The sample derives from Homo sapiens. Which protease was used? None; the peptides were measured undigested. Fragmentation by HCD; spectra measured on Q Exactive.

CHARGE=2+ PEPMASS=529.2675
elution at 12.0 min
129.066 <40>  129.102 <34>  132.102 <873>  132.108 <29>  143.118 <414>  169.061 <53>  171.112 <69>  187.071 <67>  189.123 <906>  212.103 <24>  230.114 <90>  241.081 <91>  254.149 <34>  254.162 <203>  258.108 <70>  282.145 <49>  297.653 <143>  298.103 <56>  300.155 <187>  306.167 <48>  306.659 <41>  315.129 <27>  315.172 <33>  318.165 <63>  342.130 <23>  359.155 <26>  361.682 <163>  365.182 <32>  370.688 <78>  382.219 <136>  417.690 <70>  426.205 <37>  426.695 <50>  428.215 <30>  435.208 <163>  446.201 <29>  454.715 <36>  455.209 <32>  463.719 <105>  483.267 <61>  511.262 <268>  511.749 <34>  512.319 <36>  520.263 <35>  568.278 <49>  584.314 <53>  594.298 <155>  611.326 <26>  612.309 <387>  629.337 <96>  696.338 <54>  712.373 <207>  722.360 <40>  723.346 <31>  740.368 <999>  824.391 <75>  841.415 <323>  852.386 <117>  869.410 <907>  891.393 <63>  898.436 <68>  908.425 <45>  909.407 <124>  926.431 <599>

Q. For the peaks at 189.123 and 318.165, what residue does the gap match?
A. Gap of 129.042 observed, consistent with residue mass 129.043 for glutamate (E).

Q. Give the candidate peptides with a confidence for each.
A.
- RPQETQEGL (0.99)

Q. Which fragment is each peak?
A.
m/z 740.368: b6
m/z 869.410: b7
m/z 189.123: y2
m/z 132.102: y1
m/z 926.431: b8
m/z 612.309: b5
m/z 841.415: a7
m/z 511.262: b4
m/z 712.373: a6
m/z 254.162: b2
m/z 300.155: y3-H2O
m/z 435.208: b7++
m/z 361.682: b6-H2O++
m/z 594.298: b5-H2O
m/z 297.653: b5-H2O++
m/z 382.219: b3
m/z 909.407: b8-NH3
m/z 852.386: b7-NH3
m/z 463.719: b8++
m/z 230.114: TQ internal
m/z 370.688: b6++
m/z 258.108: QE internal
m/z 171.112: y2-H2O
m/z 898.436: a8
m/z 187.071: EG internal
m/z 318.165: y3
m/z 483.267: a4
m/z 584.314: a5
m/z 169.061: EG-H2O internal
m/z 426.695: b7-NH3++
m/z 908.425: b8-H2O
m/z 306.659: b5++
m/z 722.360: b6-H2O
m/z 426.205: b7-H2O++
m/z 454.715: b8-H2O++
m/z 520.263: parent-H2O++
m/z 455.209: b8-NH3++
m/z 723.346: b6-NH3
m/z 428.215: y4-H2O
m/z 315.129: QEG internal
m/z 359.155: QET internal
m/z 212.103: TQ-H2O internal

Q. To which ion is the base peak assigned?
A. The signal at m/z 740.368 is annotated b6: the first 6 residues (RPQETQ), charge 1+.

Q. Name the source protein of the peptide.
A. Myocilin (MYOC, Q99972), residues 109 to 117.